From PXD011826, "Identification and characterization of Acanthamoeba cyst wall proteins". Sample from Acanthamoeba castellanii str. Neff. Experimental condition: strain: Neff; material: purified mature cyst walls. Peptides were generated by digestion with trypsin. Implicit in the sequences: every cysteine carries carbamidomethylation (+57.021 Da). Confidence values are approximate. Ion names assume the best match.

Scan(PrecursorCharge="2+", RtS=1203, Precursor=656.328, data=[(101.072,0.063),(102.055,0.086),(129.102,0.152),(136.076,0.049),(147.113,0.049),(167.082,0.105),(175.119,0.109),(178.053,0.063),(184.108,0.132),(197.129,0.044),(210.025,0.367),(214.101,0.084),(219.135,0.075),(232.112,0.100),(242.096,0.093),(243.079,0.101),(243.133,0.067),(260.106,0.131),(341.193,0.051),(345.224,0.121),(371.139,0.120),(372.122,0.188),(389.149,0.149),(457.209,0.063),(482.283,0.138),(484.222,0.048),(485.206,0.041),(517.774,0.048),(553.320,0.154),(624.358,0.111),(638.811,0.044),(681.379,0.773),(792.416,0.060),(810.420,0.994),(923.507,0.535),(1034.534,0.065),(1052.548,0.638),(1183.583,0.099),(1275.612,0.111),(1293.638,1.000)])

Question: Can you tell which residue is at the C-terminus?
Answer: Arginine, i.e. R.

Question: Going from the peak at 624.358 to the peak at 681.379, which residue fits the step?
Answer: The two peaks differ by 57.021; this matches glycine (G), residue mass 57.021.

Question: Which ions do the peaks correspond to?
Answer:
175.119	y1 +R
345.224	y3 +GL
482.283	y4 +H
553.320	y5 +A
624.358	y6 +A
681.379	y7 +G
341.193	y7(2+)
810.420	y8 +E
923.507	y9 +I
1052.548	y10 +E
1183.583	y11 +M
260.106	b2 +QM
389.149	b3 +E
484.222	b9(2+)
792.416	y8-H2O
1034.534	y10-H2O
517.774	y10-H2O(2+)
242.096	b2-H2O
243.079	b2-NH3
371.139	b3-H2O
372.122	b3-NH3
485.206	b4-NH3
101.072	a1
232.112	a2
243.133	internal EI
102.055	imm E

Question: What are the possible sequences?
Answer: QMEIEGAAHGLR, 0.99

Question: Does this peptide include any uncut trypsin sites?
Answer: Missed cleavages: none.

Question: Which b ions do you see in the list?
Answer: b2, b3 and b9.

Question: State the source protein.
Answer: HAM1-like N-terminal domain-containing protein (ACA1_113500, L8H497), residues 526 to 537.